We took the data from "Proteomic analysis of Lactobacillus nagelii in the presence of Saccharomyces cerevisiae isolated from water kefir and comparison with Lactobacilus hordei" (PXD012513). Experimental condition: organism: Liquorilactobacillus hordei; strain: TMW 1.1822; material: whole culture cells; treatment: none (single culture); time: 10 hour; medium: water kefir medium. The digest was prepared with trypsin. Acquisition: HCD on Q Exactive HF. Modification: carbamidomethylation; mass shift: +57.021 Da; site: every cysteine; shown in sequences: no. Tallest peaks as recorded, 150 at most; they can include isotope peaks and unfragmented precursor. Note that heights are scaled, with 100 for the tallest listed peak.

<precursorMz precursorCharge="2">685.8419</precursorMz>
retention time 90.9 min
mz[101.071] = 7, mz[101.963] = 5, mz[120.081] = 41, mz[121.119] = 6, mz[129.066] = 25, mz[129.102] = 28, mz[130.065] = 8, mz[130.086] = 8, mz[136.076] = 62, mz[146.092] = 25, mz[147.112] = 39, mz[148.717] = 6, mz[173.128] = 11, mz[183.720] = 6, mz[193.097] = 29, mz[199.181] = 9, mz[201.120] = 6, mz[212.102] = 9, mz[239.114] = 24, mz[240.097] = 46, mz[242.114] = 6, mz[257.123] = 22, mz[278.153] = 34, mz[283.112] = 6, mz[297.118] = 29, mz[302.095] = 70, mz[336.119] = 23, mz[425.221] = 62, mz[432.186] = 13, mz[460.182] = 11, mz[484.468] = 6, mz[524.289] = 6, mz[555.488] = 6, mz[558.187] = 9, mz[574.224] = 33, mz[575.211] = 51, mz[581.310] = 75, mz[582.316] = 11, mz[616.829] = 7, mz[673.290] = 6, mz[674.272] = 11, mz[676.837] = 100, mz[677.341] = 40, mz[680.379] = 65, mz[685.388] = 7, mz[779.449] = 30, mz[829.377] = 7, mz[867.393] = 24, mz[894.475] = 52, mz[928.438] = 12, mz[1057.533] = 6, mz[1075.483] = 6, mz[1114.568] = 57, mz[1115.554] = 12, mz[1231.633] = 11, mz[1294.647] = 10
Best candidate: QQGYDVVGVFMK
Est. probability: 99%
Monoisotopic mass: 1369.6700 Da | Precursor error: -0.6 ppm | Cleavages seen: 10 of 11 | Source protein: tRNA-specific 2-thiouridylase MnmA (mnmA, A0A3Q8CXR4) | Precursor neutral mass: 1369.669 Da
Ions assigned: a1+ = 101.071, imm(F) = 120.081, y1-H2O+ = 129.102, y1-NH3+ = 130.086, imm(Y) = 136.076, y1+ = 147.112, b2-H2O+ = 239.114, b2-NH3+ = 240.097, b2+ = 257.123, y2+ = 278.153, b3-NH3+ = 297.118, GYD internal = 336.119, y3+ = 425.221, b4-NH3+ = 460.182, y4+ = 524.289, b5-H2O+ = 574.224, b5-NH3+ = 575.211, y5+ = 581.310, y5+ isotope = 582.316, b6-H2O+ = 673.290, b6-NH3+ = 674.272, precursor-H2O++ = 676.837, precursor-H2O++ isotope = 677.341, y6+ = 680.379, y7+ = 779.449, b8-H2O+ = 829.377, y8+ = 894.475, y9+ = 1057.533